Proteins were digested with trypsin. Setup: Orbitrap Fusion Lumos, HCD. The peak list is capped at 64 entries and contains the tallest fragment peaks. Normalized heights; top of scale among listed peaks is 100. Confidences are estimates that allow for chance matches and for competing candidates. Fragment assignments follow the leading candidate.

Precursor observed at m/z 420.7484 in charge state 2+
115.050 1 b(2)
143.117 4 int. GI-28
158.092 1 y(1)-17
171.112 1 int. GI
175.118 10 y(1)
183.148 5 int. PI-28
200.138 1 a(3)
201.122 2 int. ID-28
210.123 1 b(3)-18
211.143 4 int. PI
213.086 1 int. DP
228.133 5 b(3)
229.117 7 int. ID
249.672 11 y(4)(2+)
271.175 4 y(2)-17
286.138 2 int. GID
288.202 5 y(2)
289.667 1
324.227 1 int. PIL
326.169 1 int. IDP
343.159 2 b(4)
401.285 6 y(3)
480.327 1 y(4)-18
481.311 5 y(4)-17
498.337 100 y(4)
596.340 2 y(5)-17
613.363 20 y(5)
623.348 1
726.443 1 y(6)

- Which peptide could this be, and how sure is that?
  GGIDPILR (prob. 0.99)

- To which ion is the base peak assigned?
  m/z 498.337 is identified as y(4), representing the last 4 residues (PILR), charge 1+.